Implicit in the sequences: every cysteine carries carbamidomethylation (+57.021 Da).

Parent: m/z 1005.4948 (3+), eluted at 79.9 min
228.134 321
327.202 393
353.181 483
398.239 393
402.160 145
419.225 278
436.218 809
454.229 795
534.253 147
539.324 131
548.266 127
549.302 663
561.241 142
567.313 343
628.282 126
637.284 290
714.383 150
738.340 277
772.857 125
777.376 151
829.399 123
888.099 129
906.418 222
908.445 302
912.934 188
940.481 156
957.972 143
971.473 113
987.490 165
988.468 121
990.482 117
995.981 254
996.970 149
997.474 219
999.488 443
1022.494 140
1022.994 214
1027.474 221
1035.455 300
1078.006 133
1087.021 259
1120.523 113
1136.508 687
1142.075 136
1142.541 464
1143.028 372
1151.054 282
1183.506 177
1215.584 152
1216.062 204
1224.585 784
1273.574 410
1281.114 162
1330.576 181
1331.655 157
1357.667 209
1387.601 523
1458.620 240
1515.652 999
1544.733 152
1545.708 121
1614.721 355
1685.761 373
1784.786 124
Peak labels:
- 419.225: y4
- 548.266: y5 +E
- 777.376: y7 +TQ
- 906.418: y8 +E
- 1035.455: y9 +E
- 1136.508: y10 +T
- 1273.574: y11 +H
- 637.284: y11^2+
- 1544.733: y14 +GTL
- 772.857: y14^2+
- 829.399: y15^2+ +L
- 957.972: y17^2+ +KE
- 1022.494: y18^2+ +E
- 1087.021: y19^2+ +E
- 1151.054: y20^2+ +Q
- 1224.585: y21^2+ +F
- 1281.114: y22^2+ +L
- 1331.655: y23^2+ +T
- 888.099: y23^3+
- 353.181: b3 +[Gln->pyro-Glu]-QLQ
- 454.229: b4 +T
- 567.313: b5 +L
- 714.383: b6 +F
- 971.473: b8 +QE
- 1357.667: b11 +EKE
- 628.282: y11-18^2+
- 1078.006: y19-18^2+
- 1142.541: y20-17^2+
- 1215.584: y21-18^2+
- 1216.062: y21-17^2+
- 436.218: b4-18
- 549.302: b5-18
- 999.488: prec-18^3+
- 402.160: internal-QEGS
- 1022.994: y18^2+ M+1
Putative peptide: [Gln->pyro-Glu]-QLQTLFQEEKELGTLHTEETQEGSQK (99%)
PTMs: cyclisation to pyroglutamate on the N-terminus | Chemical formula: C129H204N34O49 | Calculated monoisotopic mass: 3013.4516 Da | Matched intensity: 58% | Bond coverage: 16 of 25 | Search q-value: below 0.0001 | Neutral mass: 3013.463 Da | Residues whose order the peaks leave open: Q1-Q3, K10-E11, G13-L15, T20-Q21, G23-K26
Another precursor seems to contribute: NIVAVGAGFCDGLGFGDNTK (2+, m/z 1006.48): b2 228.134, b3 327.202, b4 398.239, y5 534.253, y7 738.340, y9 908.445, y11 1183.506, y12 1330.576, y13 1387.601, y15 1515.652, y16 1614.721, y17 1685.761

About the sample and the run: The material is from Mus musculus. Sample conditions: strain: C57BL/6; material: jejunum enterocytes. Enzyme: trypsin. Fragmentation was done with HCD.